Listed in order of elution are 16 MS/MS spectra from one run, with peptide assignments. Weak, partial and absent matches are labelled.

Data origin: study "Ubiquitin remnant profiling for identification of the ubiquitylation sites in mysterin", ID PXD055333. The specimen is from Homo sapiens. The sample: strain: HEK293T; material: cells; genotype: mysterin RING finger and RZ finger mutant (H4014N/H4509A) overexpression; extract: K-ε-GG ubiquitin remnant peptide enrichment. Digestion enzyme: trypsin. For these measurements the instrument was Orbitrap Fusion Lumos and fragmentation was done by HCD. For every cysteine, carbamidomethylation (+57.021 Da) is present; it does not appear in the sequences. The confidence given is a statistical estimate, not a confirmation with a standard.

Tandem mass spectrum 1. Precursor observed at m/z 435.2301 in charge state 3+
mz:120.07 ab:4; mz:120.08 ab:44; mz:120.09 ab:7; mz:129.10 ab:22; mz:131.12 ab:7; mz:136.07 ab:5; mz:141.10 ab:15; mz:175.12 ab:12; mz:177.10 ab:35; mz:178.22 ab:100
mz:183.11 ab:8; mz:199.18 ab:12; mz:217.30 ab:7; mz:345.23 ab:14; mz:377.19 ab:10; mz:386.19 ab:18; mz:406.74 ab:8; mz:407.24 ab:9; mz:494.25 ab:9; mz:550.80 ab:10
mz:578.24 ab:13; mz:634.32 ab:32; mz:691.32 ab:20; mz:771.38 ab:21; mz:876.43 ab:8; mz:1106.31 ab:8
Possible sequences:
1. GFLSKHSSDGLR: 90%
Formula: C56H90N18O18; Calculated mass: 1302.6680 Da
Interpreted peaks: [(175.12, "y(1)"), (345.23, "y(3)"), (634.32, "y(6)"), (771.38, "y(7)"), (386.19, "y(7)(2+)"), (377.19, "y(7)-H2O(2+)"), (177.10, "a(2)"), (120.08, "immonium F")]

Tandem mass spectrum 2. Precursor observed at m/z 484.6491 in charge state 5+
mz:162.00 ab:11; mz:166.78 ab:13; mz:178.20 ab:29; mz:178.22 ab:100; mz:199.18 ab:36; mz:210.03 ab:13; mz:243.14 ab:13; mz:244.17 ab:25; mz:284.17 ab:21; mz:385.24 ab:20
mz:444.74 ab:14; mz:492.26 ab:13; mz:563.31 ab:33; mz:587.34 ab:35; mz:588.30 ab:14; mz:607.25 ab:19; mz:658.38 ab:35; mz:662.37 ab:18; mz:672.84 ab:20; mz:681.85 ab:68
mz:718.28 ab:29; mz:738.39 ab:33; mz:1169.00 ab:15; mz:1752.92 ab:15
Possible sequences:
1. DKECGQLLISENQK[GG]VAAHHK: 90%
Formula: C101H167N33O34S; Calculated mass: 2418.2074 Da
Interpreted peaks: [(284.17, "y(2)"), (492.26, "y(4)"), (563.31, "y(5)"), (662.37, "y(6)"), (681.85, "y(11)(2+)"), (738.39, "y(12)(2+)"), (718.28, "b(6)"), (672.84, "y(11)-H2O(2+)")]

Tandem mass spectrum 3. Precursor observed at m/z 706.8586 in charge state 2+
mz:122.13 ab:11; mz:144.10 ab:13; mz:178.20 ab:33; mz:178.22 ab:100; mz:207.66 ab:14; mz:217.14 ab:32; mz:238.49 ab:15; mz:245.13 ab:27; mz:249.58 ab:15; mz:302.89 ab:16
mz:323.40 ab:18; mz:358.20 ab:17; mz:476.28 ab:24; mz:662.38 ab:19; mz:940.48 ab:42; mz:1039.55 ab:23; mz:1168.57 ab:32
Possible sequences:
1. IMEVDYSVSK[GG]K: 80%
2. IMEVDYSVSKK[GG]: 20%
Interpreted peaks, taking the likeliest candidate: [(476.28, "y(3)"), (662.38, "y(5)"), (940.48, "y(7)"), (1039.55, "y(8)"), (1168.57, "y(9)"), (245.13, "b(2)"), (217.14, "a(2)")]

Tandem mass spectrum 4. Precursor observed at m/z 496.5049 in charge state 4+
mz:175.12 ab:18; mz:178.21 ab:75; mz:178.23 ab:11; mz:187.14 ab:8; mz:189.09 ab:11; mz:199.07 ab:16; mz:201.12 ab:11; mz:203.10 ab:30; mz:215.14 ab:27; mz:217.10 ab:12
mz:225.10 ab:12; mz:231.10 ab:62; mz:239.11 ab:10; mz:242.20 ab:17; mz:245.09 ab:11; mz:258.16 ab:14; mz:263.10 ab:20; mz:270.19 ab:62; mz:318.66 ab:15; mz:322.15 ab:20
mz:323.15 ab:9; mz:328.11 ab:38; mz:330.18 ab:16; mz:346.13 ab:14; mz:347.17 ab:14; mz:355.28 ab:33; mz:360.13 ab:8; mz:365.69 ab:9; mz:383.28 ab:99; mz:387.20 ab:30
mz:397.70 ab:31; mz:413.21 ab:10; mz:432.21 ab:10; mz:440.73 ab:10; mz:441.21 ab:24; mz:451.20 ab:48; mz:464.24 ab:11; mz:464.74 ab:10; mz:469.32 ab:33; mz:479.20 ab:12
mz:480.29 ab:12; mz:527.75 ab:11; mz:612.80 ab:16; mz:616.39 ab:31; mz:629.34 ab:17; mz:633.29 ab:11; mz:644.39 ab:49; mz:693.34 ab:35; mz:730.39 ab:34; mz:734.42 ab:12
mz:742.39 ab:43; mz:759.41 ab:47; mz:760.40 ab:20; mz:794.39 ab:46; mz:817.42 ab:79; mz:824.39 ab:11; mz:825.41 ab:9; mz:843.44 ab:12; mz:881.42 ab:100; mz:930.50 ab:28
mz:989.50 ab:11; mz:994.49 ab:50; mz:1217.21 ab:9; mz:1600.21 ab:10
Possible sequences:
1. RLLNFDTELSTK[GG]EM[Oxidation]R: 99%
Formula: C83H139N25O29S; Calculated mass: 1981.9891 Da
Interpreted peaks: [(175.12, "y(1)"), (322.15, "y(2)"), (451.20, "y(3)"), (693.34, "y(4)"), (347.17, "y(4)(2+)"), (794.39, "y(5)"), (397.70, "y(5)(2+)"), (881.42, "y(6)"), (441.21, "y(6)(2+)"), (994.49, "y(7)"), (612.80, "y(9)(2+)"), (270.19, "b(2)"), (383.28, "b(3)"), (644.39, "b(5)"), (759.41, "b(6)"), (989.50, "b(8)"), (258.16, "y(2)-CH4SO"), (387.20, "y(3)-CH4SO"), (217.10, "y(3)-H2O(2+)"), (629.34, "y(4)-CH4SO"), (730.39, "y(5)-CH4SO"), (365.69, "y(5)-CH4SO(2+)"), (817.42, "y(6)-CH4SO"), (432.21, "y(6)-H2O(2+)"), (930.50, "y(7)-CH4SO"), (480.29, "b(4)-NH3"), (742.39, "b(6)-NH3"), (843.44, "b(7)-NH3"), (242.20, "a(2)"), (355.28, "a(3)"), (616.39, "a(5)"), (189.09, "int. ST"), (201.12, "int. LS"), (203.10, "int. TE-CO"), (231.10, "int. TE"), (263.10, "int. FD"), (328.11, "int. DTE-H2O"), (346.13, "int. DTE")]

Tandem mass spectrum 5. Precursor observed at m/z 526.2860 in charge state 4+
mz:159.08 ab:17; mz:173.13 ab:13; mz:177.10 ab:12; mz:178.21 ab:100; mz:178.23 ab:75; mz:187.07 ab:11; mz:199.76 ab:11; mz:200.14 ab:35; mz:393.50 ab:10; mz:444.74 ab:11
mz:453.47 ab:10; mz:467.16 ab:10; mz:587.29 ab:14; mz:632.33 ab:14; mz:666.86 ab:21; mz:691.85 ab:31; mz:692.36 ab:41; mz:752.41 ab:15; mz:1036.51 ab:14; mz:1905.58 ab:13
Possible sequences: unassigned

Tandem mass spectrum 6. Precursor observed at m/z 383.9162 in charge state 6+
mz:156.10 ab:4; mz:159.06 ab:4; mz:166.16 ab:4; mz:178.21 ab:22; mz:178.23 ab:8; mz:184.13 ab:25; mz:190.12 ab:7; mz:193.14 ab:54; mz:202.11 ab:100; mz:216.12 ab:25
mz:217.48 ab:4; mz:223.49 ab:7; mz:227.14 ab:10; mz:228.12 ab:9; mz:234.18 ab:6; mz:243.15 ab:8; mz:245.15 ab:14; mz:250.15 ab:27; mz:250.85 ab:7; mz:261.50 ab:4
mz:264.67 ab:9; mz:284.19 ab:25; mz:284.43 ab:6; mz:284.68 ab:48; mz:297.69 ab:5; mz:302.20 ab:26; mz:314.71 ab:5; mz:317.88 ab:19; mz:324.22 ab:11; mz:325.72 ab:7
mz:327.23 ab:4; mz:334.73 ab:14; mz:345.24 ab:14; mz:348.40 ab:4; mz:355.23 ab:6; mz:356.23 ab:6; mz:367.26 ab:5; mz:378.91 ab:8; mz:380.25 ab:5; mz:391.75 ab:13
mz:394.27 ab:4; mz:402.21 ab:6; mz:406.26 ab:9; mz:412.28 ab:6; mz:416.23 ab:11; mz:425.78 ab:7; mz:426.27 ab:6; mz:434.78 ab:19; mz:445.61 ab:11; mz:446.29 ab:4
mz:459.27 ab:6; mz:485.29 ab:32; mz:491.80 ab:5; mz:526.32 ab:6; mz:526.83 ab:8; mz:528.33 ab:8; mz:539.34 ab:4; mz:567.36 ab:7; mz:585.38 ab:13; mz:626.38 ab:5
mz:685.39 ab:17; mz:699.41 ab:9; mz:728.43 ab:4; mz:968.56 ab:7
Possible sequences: unassigned

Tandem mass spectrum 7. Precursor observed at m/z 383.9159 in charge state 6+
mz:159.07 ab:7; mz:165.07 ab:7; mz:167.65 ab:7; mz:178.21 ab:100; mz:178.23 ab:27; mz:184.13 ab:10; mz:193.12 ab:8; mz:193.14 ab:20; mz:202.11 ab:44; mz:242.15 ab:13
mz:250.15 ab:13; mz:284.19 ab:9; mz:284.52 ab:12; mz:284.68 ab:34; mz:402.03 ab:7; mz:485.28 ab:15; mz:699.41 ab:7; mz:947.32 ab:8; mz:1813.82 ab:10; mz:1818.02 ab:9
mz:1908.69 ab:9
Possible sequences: no reliable match

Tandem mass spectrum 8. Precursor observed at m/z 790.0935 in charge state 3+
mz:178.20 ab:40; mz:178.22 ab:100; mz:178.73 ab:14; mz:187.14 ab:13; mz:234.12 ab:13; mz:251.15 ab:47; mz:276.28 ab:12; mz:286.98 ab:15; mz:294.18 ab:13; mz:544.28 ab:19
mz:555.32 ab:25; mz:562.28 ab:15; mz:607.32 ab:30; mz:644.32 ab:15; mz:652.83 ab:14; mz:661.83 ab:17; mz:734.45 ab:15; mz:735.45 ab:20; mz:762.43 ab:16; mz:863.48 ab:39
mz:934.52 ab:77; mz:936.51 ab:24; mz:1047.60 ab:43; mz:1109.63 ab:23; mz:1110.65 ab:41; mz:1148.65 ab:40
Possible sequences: unassigned

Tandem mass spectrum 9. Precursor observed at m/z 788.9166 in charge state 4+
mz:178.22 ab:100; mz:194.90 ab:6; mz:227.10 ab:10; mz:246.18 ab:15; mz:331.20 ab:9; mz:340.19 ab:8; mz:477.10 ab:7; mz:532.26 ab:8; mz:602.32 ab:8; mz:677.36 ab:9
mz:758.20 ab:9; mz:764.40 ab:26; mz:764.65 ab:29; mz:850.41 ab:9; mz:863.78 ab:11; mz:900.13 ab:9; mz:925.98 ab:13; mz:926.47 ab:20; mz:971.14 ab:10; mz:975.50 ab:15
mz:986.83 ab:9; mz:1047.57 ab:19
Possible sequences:
1. VPELQGLVTEHVFLLDK[GG]CLRENSDVK: 55%
Interpreted peaks: [(246.18, "y(2)"), (925.98, "y(14)(2+)"), (975.50, "y(15)(2+)"), (602.32, "b(11)(2+)"), (926.47, "y(14)(2+) 13C")]

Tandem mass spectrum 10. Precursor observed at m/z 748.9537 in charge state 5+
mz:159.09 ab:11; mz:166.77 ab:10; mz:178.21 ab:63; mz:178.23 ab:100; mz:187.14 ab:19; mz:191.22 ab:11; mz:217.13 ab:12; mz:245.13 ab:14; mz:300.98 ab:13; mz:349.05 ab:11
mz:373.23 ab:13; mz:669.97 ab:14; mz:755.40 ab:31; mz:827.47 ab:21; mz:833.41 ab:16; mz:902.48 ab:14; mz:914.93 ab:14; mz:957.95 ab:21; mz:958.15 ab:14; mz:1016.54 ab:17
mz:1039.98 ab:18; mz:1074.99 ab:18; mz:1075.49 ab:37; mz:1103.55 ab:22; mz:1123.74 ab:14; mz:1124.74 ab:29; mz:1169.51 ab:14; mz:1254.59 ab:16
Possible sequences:
1. RMWPLAFGSGMGLGMAYSNCQHDFQAPYLLHGK: 60%
Interpreted peaks: [(827.47, "y(7)"), (957.95, "y(16)(2+)"), (1074.99, "y(18)(2+)"), (755.40, "b(6)"), (902.48, "b(7)"), (1103.55, "b(10)"), (159.09, "immonium W"), (1075.49, "y(18)(2+) 13C")]

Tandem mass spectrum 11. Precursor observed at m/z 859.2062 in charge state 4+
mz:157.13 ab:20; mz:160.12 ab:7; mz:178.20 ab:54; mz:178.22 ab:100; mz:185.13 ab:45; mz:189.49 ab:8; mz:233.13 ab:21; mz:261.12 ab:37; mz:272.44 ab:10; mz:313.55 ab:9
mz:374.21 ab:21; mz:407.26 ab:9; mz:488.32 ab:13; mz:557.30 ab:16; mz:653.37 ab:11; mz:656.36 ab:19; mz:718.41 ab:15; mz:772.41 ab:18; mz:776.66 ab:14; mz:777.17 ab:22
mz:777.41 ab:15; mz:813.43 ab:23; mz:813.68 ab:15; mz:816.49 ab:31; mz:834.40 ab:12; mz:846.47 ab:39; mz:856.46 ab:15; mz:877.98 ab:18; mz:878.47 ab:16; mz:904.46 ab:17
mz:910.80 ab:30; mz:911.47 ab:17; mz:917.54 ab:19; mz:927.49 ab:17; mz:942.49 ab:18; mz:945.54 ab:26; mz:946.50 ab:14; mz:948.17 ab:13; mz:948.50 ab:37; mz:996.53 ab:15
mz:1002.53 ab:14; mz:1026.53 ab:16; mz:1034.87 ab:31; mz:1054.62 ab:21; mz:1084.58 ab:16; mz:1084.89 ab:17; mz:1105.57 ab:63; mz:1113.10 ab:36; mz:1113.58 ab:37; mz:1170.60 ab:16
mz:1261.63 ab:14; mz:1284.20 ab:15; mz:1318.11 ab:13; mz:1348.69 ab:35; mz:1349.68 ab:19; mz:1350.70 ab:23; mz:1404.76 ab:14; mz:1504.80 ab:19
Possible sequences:
1. IAFPYLYNNLPHHVHLTWYHTPNVVFIK: 90%
Formula: C169H237N41O37; Calculated mass: 3432.7924 Da
Interpreted peaks: [(407.26, "y(3)"), (816.49, "y(7)"), (917.54, "y(8)"), (1054.62, "y(9)"), (1504.80, "y(12)"), (877.98, "y(14)(2+)"), (927.49, "y(15)(2+)"), (1113.10, "y(18)(2+)"), (948.17, "y(23)(3+)"), (1002.53, "y(24)(3+)"), (1034.87, "y(25)(3+)"), (185.13, "b(2)"), (1349.68, "b(22)-NH3(2+)"), (157.13, "a(2)"), (374.21, "int. PYL"), (948.50, "y(23)(3+) 13C")]

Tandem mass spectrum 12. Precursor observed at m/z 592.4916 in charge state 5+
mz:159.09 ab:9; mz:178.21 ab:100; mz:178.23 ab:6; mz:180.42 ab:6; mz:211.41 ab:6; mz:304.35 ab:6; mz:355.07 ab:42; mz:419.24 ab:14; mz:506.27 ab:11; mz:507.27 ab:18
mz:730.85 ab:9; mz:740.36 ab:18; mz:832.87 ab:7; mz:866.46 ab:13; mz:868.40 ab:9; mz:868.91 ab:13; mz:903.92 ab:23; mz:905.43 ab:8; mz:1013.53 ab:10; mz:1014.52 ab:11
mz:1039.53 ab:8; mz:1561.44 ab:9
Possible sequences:
1. HK[GG]DAWRQPEDTWAALEGLSFSPFR: 90%
Formula: C134H192N38O39; Calculated mass: 2957.4209 Da
Interpreted peaks: [(419.24, "y(3)"), (506.27, "y(4)"), (740.36, "y(6)"), (1039.53, "y(9)"), (832.87, "b(12)(2+)"), (868.40, "b(13)(2+)"), (903.92, "b(14)(2+)"), (730.85, "b(11)-H2O(2+)"), (159.09, "immonium W"), (868.91, "b(13)(2+) 13C")]

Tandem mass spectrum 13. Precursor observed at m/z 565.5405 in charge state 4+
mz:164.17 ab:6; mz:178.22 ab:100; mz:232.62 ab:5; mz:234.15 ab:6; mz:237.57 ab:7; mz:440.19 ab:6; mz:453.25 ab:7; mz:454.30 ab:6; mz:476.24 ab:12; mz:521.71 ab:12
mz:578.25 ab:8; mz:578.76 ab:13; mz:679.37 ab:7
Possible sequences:
1. WFHEHSAM[Oxidation]LLAQLNAFLSK: 60%
Interpreted peaks: [(234.15, "y(2)"), (679.37, "y(6)"), (521.71, "b(8)(2+)"), (578.25, "b(9)(2+)")]

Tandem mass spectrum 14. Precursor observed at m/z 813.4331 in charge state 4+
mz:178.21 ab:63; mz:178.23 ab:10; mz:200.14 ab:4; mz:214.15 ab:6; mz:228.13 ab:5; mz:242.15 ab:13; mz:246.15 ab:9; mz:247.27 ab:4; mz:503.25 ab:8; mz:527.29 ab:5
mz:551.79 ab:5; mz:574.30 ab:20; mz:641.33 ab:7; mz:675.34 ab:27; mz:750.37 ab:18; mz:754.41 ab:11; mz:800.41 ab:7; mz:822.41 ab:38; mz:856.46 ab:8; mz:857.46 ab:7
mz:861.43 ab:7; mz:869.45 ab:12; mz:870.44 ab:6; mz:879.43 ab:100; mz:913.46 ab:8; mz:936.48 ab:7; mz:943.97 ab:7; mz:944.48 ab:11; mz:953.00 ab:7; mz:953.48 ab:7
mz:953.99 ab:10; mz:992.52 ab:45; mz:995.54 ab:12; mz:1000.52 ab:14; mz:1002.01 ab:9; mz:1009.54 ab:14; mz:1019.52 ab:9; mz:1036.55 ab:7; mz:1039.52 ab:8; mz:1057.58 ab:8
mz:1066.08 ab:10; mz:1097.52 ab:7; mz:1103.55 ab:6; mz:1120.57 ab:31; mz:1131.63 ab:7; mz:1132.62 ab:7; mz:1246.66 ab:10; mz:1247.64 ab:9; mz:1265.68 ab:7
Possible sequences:
1. QLFK[GG]ELYIDPSKVDNLLQLGFTAQEAR: 90%
Formula: C147H232N38O45; Calculated mass: 3249.7034 Da
Interpreted peaks: [(246.15, "y(2)"), (503.25, "y(4)"), (574.30, "y(5)"), (675.34, "y(6)"), (822.41, "y(7)"), (879.43, "y(8)"), (992.52, "y(9)"), (1120.57, "y(10)"), (242.15, "b(2)"), (1036.55, "b(7)"), (953.00, "b(15)(2+)"), (1009.54, "b(16)(2+)"), (1066.08, "b(17)(2+)"), (861.43, "y(8)-H2O"), (1103.55, "y(10)-NH3"), (551.79, "y(10)-H2O(2+)"), (856.46, "b(6)-NH3"), (1019.52, "b(7)-NH3"), (1131.63, "b(8)-H2O"), (1246.66, "b(9)-H2O"), (1247.64, "b(9)-NH3"), (944.48, "b(15)-NH3(2+)"), (1000.52, "b(16)-H2O(2+)"), (214.15, "a(2)"), (200.14, "int. NL-CO"), (228.13, "int. NL"), (641.33, "int. PSKVDN"), (1132.62, "b(8)-H2O 13C")]

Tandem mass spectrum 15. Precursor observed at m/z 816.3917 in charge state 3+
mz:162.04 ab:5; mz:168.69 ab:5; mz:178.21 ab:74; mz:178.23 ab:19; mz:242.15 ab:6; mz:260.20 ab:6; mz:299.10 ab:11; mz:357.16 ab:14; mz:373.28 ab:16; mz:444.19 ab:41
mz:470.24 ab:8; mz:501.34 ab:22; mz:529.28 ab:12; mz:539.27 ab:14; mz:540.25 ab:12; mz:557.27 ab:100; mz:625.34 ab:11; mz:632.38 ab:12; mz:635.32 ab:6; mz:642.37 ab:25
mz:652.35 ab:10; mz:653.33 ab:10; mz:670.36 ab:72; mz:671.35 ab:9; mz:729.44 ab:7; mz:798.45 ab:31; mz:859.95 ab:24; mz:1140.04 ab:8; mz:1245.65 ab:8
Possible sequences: unassigned

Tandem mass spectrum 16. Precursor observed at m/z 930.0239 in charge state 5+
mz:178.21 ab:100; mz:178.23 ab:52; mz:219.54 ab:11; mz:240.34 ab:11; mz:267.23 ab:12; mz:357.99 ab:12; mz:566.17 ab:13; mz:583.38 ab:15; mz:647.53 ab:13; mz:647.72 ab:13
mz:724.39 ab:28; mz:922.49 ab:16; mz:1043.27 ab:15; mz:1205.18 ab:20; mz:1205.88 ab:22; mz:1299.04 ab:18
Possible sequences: no peptide assigned